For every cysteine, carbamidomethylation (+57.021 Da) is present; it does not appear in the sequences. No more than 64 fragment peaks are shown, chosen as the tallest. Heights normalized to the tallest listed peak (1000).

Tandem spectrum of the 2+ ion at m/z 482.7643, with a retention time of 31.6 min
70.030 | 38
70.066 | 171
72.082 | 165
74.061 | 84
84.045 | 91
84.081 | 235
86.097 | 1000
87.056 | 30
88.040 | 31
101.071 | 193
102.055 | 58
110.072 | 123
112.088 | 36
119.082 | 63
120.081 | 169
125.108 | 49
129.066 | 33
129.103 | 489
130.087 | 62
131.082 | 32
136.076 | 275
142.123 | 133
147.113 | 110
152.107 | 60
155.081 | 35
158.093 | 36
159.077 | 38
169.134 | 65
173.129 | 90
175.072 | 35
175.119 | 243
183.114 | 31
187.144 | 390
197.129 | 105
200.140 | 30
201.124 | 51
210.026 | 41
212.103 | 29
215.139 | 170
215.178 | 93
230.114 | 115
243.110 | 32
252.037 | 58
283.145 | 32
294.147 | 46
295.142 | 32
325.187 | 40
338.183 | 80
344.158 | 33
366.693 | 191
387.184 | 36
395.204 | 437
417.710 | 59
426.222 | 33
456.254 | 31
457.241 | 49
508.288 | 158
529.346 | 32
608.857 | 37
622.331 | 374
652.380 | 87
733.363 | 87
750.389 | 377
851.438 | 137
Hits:
#1 LTQNIGYR (99%)
Modified residues: none | Formula: C42H69N13O13 | Calculated mass: 963.5138 Da | Cleavages seen: 7 of 7 | Organism: Ectocarpus siliculosus
Labelled peaks: imm T (74.061) | imm Q-NH3 (84.045) | imm L/I (86.097) | imm N (87.056) | imm Q (101.071) | imm R-NH3 (112.088) | imm Y (136.076) | y1-NH3 (158.093) | y1 (175.119) | a2 (187.144) | b2-H2O (197.129) | int TQ-H2O (212.103) | b2 (215.139) | int TQ (230.114) | int QN (243.110) | b3-H2O (325.187) | y2 (338.183) | int TQN (344.158) | y3 (395.204) | y7-NH3++ (417.710) | y7++ (426.222) | b4 (457.241) | y4 (508.288) | y5 (622.331) | y6-NH3 (733.363) | y6 (750.389) | y7 (851.438)

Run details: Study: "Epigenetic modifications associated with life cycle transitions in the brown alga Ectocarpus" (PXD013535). The sample comes from Ectocarpus siliculosus. The study surveys histone post-translational modifications in the brown alga Ectocarpus by mass spectrometry of gel-purified histones. It combines this census with ChIP-seq and RNA-seq of sporophyte and gametophyte generations to relate histone marks to generation-biased gene expression. The deposited runs are identification runs. Peptides were produced with trypsin as the protease. These are HCD spectra acquired on Q Exactive HF-X.